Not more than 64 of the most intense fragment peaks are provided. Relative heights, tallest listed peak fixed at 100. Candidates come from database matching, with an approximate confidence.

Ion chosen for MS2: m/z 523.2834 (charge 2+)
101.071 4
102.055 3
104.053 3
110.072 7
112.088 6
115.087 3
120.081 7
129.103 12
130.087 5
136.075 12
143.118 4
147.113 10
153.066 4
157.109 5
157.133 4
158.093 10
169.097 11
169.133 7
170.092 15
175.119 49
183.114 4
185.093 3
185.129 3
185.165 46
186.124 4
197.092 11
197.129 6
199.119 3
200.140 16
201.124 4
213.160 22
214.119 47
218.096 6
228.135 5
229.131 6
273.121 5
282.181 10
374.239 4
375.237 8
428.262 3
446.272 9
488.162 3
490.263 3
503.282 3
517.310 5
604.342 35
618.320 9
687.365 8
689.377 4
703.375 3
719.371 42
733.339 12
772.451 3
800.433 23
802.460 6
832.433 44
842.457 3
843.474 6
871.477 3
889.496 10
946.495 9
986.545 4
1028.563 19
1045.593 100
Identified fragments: {"112.088": "R-NH3 immonium", "157.109": "y1-H2O", "158.093": "y1-NH3", "175.119": "y1", "186.124": "a2", "197.092": "b2-NH3", "214.119": "b2", "375.237": "y3", "428.262": "y4-H2O", "446.272": "y4", "517.310": "y5", "604.342": "y6", "719.371": "y7", "946.495": "y9"}
Call: VNIDSAAVTR
ID confidence: 0.99
Lower-ranked matches: none
Mods: none; Molecular formula: C43H76N14O16; Cleavages seen: 8 of 9; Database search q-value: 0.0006; Measured neutral mass: 1044.552 Da

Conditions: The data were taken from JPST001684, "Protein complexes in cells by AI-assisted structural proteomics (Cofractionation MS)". The biological source of the sample is Bacillus subtilis subsp. subtilis str. 168. Protease for the digest: trypsin. The measurements were made on Q Exactive.